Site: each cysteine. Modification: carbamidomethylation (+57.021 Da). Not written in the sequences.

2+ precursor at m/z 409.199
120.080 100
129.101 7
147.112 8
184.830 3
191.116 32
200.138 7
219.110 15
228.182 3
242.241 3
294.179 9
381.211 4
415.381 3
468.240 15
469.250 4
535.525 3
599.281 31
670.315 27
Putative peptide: FAMSSFK
P(correct): 99%
Formula: C38H56N8O10S
Theoretical neutral mass: 816.3840 Da
Intensity explained: 90%
Bond coverage: 6 of 6
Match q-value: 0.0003
Measured neutral mass: 816.383 Da
Residues whose order the peaks leave open: none
Labelled peaks:
120.080 100 imm. F
129.101 7 y1-18
147.112 8 y1
184.830 3 none
191.116 32 a2
200.138 7 none
219.110 15 b2
228.182 3 none
242.241 3 none
294.179 9 y2
381.211 4 y3
415.381 3 none
468.240 15 y4
469.250 4 none
535.525 3 none
599.281 31 y5
670.315 27 y6

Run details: Digestion protease: trypsin. MS/MS on Orbitrap Exploris 480, fragmentation by HCD.